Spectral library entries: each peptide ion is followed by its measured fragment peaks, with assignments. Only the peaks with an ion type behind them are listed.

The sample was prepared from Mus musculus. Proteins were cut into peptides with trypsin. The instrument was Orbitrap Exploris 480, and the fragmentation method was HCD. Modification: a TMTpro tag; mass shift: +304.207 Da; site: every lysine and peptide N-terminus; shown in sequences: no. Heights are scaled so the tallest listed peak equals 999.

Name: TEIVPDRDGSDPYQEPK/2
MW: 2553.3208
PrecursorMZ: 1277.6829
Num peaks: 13
305.2167 163 whole tag
406.2650 93 b1
451.3235 169 y1
535.3091 195 b2
548.3772 999 y2
648.3942 236 b3
659.4099 95 y3-H2O
677.4207 133 y3
747.4623 307 b4
1065.5979 380 y6
1230.6716 125 b8
1269.6752 151 b9-H2O
1489.7571 668 b11
Estimated confidence: high, 99%

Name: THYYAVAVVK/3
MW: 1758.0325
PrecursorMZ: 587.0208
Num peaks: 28
136.0763 999 immonium Y
143.1185 88 int. AV-CO
171.1135 46 int. AV
235.1090 39 int. YA
272.1656 454 b2^2
299.1404 56 int. YY-CO
305.2154 82 whole tag
327.1356 45 int. YY
353.6979 751 b3^2
406.2642 170 b1
435.2300 646 b4^2
451.3221 451 y1
470.7489 864 b5^2
515.3298 84 a2
520.2833 142 b6^2
525.3135 69 b2-H2O
543.3242 775 b2
550.3915 485 y2
555.8027 30 b7^2
649.4598 203 y3
678.3917 50 a3
706.3881 180 b3
720.4977 238 y4
819.5679 86 y5
869.4525 57 b4
890.6072 38 y6
940.4900 81 b5
1110.5984 29 b7
Estimated confidence: high, 99%

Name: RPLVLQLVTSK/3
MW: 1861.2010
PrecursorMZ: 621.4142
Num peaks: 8
305.2160 927 whole tag
451.3231 999 y1
506.3386 486 b6^2
538.3556 339 y2
562.8814 225 b7^2
563.3831 300 b7^2 13C
612.4150 199 b8^2
639.4042 373 y3
Estimated confidence: high, 99%

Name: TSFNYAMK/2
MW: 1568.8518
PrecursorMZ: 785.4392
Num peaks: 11
305.2155 700 whole tag
406.2638 903 b1
451.3221 999 y1
582.3635 492 y2
653.4017 323 y3
754.4099 374 b4
816.4643 206 y4
889.4781 240 a5
917.4724 464 b5
988.5111 520 b6
1119.5510 296 b7
Estimated confidence: high, 99%